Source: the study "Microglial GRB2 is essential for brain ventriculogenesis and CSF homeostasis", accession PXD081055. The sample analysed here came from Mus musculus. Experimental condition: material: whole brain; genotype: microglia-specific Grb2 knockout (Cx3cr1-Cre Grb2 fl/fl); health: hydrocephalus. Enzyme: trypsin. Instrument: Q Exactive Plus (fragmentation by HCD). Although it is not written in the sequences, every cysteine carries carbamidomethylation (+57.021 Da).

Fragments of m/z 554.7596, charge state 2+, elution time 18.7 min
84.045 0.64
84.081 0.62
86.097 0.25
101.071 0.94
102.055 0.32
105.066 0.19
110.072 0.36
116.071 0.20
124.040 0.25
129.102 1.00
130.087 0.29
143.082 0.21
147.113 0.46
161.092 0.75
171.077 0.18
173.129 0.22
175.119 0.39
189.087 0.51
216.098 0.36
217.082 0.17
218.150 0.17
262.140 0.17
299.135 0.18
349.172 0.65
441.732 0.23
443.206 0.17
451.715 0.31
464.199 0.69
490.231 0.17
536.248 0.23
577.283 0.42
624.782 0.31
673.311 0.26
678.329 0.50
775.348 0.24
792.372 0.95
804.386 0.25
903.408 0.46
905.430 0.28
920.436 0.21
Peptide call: TSQNTLDSDK, probability 0.95
Mods: none | Error: +0.2 ppm | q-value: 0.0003 | Protein match: Triple functional domain protein (Trio, Q0KL02) | Location: 1644-1653 | Precursor neutral mass: 1107.505 Da | Residues whose order the peaks leave open: T1-S2
Fragment matches: 84.045 -> immonium Q-NH3, 84.081 -> immonium K-NH3, 86.097 -> immonium L/I, 101.071 -> immonium Q, 129.102 -> y1-H2O, 130.087 -> y1-NH3, 147.113 -> y1, 161.092 -> a2, 171.077 -> b2-H2O, 189.087 -> b2, 216.098 -> int(SQ), 262.140 -> y2, 299.135 -> b3-H2O, 349.172 -> y3, 451.715 -> y8-H2O^2, 464.199 -> y4, 577.283 -> y5, 678.329 -> y6, 775.348 -> y7-NH3, 792.372 -> y7, 903.408 -> y8-NH3, 920.436 -> y8